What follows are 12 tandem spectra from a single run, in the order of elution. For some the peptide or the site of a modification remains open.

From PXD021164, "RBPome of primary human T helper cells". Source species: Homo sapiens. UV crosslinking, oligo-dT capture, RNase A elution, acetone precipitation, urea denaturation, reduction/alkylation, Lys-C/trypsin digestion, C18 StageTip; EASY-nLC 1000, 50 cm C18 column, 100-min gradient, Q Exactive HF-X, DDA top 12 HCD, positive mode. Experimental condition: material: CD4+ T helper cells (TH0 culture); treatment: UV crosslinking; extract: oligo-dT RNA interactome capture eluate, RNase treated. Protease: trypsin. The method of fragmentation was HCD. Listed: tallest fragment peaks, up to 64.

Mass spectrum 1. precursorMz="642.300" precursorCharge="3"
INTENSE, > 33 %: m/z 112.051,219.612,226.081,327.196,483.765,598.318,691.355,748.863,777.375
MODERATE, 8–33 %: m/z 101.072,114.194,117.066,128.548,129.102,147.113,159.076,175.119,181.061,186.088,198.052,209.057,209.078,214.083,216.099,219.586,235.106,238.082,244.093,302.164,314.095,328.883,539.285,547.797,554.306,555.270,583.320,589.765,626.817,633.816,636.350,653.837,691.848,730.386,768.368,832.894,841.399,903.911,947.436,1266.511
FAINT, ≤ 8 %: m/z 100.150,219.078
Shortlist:
1. ENQGDE[+57.0215]TQGQQPPQRR (confidence 0.75)
Observed mass: 1923.878 Da
Peak annotations:
- y1 +R, 175.119
- y5^2, 327.196
- y8^2 +GQQ, 483.765
- y9^2 +Q, 547.797
- y10^2 +T, 598.318
- y11^2 +E[+57.0215], 691.355
- y12^2 +D, 748.863
- y13^2 +G, 777.375
- y14^2 +Q, 841.399
- b2 +EN, 244.093
- y9-NH3^2, 539.285
- y13-H2O^2, 768.368
- y14-NH3^2, 832.894
- b2-H2O, 226.081
- a2, 216.099
- internal QG, 186.088
- imm. Q, 101.072

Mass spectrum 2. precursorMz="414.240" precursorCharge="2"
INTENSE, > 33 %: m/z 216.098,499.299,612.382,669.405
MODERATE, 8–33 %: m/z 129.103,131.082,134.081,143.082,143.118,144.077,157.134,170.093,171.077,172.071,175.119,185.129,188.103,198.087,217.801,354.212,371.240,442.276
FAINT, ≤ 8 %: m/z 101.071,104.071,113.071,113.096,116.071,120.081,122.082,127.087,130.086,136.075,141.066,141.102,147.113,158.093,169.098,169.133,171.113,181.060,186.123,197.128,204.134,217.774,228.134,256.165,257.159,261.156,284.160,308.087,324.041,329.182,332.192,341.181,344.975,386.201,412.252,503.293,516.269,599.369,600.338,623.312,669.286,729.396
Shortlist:
1. [+57.0215]-TGLGAPVR (confidence 0.90)
Monoisotopic mass: 826.4661 Da
From protein: Pumilio homolog 2 (PUM2, Q8TB72)
Taxon: Homo sapiens
Observed mass: 826.465 Da
Peak annotations:
- y1 +R, 175.119
- y3 +PV, 371.240
- y4 +A, 442.276
- y5 +G, 499.299
- y6 +L, 612.382
- y7 +G, 669.405
- b2 +[+57.0215]-TG, 216.098
- b3 +L, 329.182
- b4 +G, 386.201
- y1-NH3, 158.093
- y2-NH3, 257.159
- y3-NH3, 354.212
- b2-H2O, 198.087
- a1, 131.082
- a2, 188.103
- internal AP-CO, 141.102
- internal GL-CO, 143.118
- internal AP, 169.098
- internal PV-CO, 169.133
- internal GL, 171.113
- internal PV, 197.128
- internal GLG, 228.134

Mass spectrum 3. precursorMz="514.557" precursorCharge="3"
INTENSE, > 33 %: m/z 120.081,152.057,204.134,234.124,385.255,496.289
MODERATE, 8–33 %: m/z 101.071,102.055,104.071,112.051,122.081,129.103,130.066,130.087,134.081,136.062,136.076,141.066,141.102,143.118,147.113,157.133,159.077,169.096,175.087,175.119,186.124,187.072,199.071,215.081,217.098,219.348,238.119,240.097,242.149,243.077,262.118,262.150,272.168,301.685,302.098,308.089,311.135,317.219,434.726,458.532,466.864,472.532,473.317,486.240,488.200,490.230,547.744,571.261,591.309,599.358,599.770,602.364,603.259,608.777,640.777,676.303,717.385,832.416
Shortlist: unassigned
Observed mass: 1540.649 Da

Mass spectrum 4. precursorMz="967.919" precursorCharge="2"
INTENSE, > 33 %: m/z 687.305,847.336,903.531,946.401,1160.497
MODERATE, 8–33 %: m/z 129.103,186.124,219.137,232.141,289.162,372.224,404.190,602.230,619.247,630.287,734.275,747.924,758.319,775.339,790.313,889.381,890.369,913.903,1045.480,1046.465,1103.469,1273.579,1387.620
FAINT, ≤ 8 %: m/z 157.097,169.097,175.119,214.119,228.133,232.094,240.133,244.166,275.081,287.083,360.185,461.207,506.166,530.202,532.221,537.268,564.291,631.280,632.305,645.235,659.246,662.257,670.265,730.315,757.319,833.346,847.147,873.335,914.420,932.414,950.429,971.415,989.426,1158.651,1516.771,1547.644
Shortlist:
1. GVSGSC[+57.0215]NIDVVC[+57.0215]PEGD[+57.0215]GR (confidence 0.45)
2. GVSGSC[+57.0215]NIDVVC[+57.0215]PE[+57.0215]GDGR (confidence 0.25)
The site of the modification is ambiguous.
Observed mass: 1933.823 Da
Peak annotations, taking the likeliest candidate:
- y1 +R, 175.119
- y2 +G, 232.141
- y3 +D[+57.0215], 404.190
- y4 +G, 461.207
- y6 +PE, 687.305
- y7 +C[+57.0215], 847.336
- y8 +V, 946.401
- y9 +V, 1045.480
- y10 +D, 1160.497
- y11 +I, 1273.579
- y12 +N, 1387.620
- y13 +C[+57.0215], 1547.644
- b2 +GV, 157.097
- b7, 662.257
- b8 +I, 775.339
- b9 +D, 890.369
- b10 +V, 989.426
- b6-H2O, 530.202
- b7-NH3, 645.235
- b8-H2O, 757.319
- b8-NH3, 758.319
- b9-NH3, 873.335
- b10-H2O, 971.415
- a2, 129.103
- internal NI, 228.133
- internal SGS, 232.094
- internal C[+57.0215]N, 275.081

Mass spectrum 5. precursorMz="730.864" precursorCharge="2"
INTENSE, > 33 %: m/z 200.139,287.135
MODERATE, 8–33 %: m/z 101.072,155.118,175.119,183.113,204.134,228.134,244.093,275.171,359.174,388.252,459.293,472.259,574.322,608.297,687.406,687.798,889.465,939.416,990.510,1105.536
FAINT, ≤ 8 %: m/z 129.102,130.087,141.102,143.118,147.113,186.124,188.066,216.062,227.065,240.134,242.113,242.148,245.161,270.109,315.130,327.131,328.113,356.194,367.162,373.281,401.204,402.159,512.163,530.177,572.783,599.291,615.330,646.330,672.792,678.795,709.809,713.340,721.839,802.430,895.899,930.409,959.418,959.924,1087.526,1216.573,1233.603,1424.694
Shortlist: no reliable match
Observed mass: 1459.713 Da

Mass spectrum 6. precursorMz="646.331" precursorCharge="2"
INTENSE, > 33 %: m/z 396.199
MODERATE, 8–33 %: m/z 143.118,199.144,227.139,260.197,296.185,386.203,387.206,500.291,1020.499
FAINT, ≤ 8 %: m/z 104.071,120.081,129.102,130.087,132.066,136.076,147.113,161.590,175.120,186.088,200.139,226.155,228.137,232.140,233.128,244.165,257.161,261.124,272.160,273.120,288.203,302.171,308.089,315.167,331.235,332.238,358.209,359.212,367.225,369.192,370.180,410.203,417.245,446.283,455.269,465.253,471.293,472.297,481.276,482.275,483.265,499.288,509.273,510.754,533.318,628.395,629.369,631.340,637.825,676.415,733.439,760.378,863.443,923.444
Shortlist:
1. [+57.0215]-LTPYEVDELR (confidence 0.70)
Observed mass: 1290.647 Da
Peak annotations:
- y1 +R, 175.120
- y2 +L, 288.203
- y3 +E, 417.245
- y5 +VD, 631.340
- y7 +YE, 923.444
- y8 +P, 1020.499
- y8^2, 510.754
- b2 +[+57.0215]-LT, 272.160
- a1, 143.118
- a2, 244.165
- imm. Y, 136.076

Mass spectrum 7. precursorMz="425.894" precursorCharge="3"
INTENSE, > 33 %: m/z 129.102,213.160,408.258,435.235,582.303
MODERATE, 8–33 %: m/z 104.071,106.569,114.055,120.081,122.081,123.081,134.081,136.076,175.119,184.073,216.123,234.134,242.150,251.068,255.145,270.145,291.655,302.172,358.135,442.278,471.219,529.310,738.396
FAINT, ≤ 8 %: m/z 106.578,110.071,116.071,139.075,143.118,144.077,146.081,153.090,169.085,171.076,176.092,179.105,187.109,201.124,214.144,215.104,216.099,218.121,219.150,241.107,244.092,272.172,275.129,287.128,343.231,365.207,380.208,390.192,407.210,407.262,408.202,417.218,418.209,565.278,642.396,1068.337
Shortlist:
1. [+57.0215]-DANLYISGLPR (confidence 0.60)
2. D[+57.0215]ANLYISGLPR (confidence 0.15)
The site of the modification is ambiguous.
Observed mass: 1274.660 Da
Peak annotations, taking the likeliest candidate:
- y1 +R, 175.119
- y2 +P, 272.172
- y4 +GL, 442.278
- y5 +S, 529.310
- y6 +I, 642.396
- b2 +[+57.0215]-DA, 244.092
- b3 +N, 358.135
- b4 +L, 471.219
- y2-NH3, 255.145
- a2, 216.099
- imm. Y, 136.076

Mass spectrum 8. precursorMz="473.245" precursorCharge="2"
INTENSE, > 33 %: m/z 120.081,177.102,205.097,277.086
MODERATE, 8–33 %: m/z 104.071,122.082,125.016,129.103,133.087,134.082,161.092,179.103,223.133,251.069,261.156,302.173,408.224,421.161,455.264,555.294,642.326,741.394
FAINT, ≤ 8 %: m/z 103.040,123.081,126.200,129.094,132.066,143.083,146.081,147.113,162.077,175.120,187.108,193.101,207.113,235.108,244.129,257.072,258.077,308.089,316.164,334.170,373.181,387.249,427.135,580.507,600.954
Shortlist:
1. GFVSFFNK (confidence 0.99)
Monoisotopic mass: 944.4756 Da
From protein: Cytotoxic granule associated RNA binding protein TIA1 (TIA1, P31483)
Taxon: Homo sapiens
Observed mass: 944.475 Da
Specificity: one end was not made by the enzyme
Peak annotations:
- y1 +K, 147.113
- y2 +N, 261.156
- y3 +F, 408.224
- y4 +F, 555.294
- y5 +S, 642.326
- y6 +V, 741.394
- b2 +GF, 205.097
- y1-H2O, 129.103
- y2-NH3, 244.129
- a2, 177.102
- internal VS, 187.108
- internal SF-CO, 207.113
- internal SF, 235.108
- imm. F, 120.081

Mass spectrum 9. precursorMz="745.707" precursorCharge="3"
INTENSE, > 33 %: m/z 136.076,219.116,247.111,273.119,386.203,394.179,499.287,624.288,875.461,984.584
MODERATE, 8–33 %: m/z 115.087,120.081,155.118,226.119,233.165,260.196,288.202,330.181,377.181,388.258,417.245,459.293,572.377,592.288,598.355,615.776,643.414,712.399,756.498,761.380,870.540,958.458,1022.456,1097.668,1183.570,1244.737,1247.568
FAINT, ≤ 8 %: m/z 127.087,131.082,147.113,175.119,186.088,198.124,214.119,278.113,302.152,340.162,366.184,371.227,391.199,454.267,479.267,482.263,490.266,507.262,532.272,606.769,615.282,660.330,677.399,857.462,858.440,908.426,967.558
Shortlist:
1. [+57.0215]-TNLIVNYLPQNM[+15.9949]TQDELR (confidence 0.70)
Observed mass: 2234.099 Da
Peak annotations:
- y1 +R, 175.119
- y2 +L, 288.202
- y3 +E, 417.245
- y4 +D, 532.272
- y5 +Q, 660.330
- y6 +T, 761.380
- y8 +NM[+15.9949], 1022.456
- y10 +PQ, 1247.568
- y10^2, 624.288
- b2 +[+57.0215]-TN, 273.119
- b3 +L, 386.203
- b4 +I, 499.287
- b5 +V, 598.355
- b6 +N, 712.399
- b7 +Y, 875.461
- y8-CH4SO, 958.458
- y10-CH4SO, 1183.570
- y10-CH4SO^2, 592.288
- y10-H2O^2, 615.282
- y10-NH3^2, 615.776
- b4-NH3, 482.263
- b7-NH3, 858.440
- a1, 131.082
- internal PQ-CO, 198.124
- internal VN, 214.119
- internal PQ, 226.119
- internal NY, 278.113
- internal PQN, 340.162
- internal VNY, 377.181
- internal NYL, 391.199
- internal IVNY, 490.266
- imm. Y, 136.076

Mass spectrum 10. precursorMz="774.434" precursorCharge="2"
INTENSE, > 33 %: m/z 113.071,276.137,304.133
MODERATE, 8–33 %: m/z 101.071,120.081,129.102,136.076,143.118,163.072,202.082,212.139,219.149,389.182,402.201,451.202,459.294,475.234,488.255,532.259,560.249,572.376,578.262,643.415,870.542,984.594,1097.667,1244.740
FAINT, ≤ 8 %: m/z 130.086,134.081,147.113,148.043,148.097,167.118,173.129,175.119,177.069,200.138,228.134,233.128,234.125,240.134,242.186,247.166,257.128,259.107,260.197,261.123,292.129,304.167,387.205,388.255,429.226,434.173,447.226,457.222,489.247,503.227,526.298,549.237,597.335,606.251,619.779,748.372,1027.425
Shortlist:
1. [+57.0215]-M[+15.9949]VFINNIALAQIK (confidence 0.65)
Observed mass: 1546.853 Da
Peak annotations:
- y1 +K, 147.113
- y2 +I, 260.197
- y3 +Q, 388.255
- y4 +A, 459.294
- y5 +L, 572.376
- y6 +A, 643.415
- y8 +NI, 870.542
- y9 +N, 984.594
- y10 +I, 1097.667
- y11 +F, 1244.740
- b2 +[+57.0215]-M[+15.9949]V, 304.133
- b3 +F, 451.202
- y1-H2O, 129.102
- y1-NH3, 130.086
- y2-H2O, 242.186
- b2-CH4SO, 240.134
- b3-CH4SO, 387.205
- a1, 177.069
- a2, 276.137
- internal IN-CO, 200.138
- internal IN, 228.134
- internal FINN, 489.247
- imm. Q, 101.071
- imm. F, 120.081

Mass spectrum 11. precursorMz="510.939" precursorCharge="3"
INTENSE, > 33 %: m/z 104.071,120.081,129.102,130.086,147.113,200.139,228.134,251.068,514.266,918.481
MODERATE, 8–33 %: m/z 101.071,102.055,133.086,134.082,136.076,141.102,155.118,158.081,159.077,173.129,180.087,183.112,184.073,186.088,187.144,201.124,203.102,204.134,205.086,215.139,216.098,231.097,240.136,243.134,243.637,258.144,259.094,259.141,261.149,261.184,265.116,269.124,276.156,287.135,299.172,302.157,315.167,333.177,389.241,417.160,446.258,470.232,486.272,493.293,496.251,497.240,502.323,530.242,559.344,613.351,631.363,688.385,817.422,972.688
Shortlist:
1. NLANTVTE[+57.0215]EILEK (confidence 0.50)
2. NLANTVTEEILE[+57.0215]K (confidence 0.15)
3. NLANTVTEE[+57.0215]ILEK (confidence 0.10)
The site of the modification is ambiguous.
Observed mass: 1529.795 Da
Peak annotations, taking the likeliest candidate:
- y1 +K, 147.113
- y2 +E, 276.156
- y3 +L, 389.241
- y4 +I, 502.323
- y5 +E, 631.363
- y6 +E[+57.0215], 817.422
- y7 +T, 918.481
- b2 +NL, 228.134
- b3 +A, 299.172
- b5 +NT, 514.266
- y1-H2O, 129.102
- y1-NH3, 130.086
- y2-H2O, 258.144
- y5-H2O, 613.351
- b5-H2O, 496.251
- b5-NH3, 497.240
- a2, 200.139
- internal ANT-H2O, 269.124
- internal ANT, 287.135
- internal NTV, 315.167
- internal TE[+57.0215]E, 417.160
- internal TE[+57.0215]EI, 530.242
- imm. E, 102.055

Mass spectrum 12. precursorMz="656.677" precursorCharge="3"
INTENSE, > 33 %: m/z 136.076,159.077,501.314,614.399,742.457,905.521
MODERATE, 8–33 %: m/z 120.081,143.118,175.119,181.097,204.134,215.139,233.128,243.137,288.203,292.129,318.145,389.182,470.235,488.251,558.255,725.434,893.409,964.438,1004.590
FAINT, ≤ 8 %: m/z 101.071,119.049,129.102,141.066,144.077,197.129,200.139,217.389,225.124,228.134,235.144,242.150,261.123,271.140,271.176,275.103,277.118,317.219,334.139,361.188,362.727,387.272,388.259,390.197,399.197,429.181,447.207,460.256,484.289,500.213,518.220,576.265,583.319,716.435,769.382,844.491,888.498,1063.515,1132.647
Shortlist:
1. ELFE[+57.0215]PYGAVYQINVLR (confidence 0.75)
Observed mass: 1967.009 Da
Peak annotations:
- y1 +R, 175.119
- y2 +L, 288.203
- y3 +V, 387.272
- y4 +N, 501.314
- y5 +I, 614.399
- y6 +Q, 742.457
- y7 +Y, 905.521
- y8 +V, 1004.590
- y10 +GA, 1132.647
- b2 +EL, 243.137
- b4 +FE[+57.0215], 576.265
- b7 +PYG, 893.409
- b8 +A, 964.438
- b9 +V, 1063.515
- y2-NH3, 271.176
- y4-NH3, 484.289
- y6-NH3, 725.434
- y7-NH3, 888.498
- b2-H2O, 225.124
- b4-H2O, 558.255
- a2, 215.139
- internal IN-CO, 200.139
- internal IN, 228.134
- internal PY-CO, 233.128
- internal QI, 242.150
- internal PY, 261.123
- internal YQ, 292.129
- internal PYG, 318.145
- internal FE[+57.0215], 334.139
- internal PYGA, 389.182
- internal PYGAV, 488.251
- imm. Q, 101.071
- imm. F, 120.081
- imm. Y, 136.076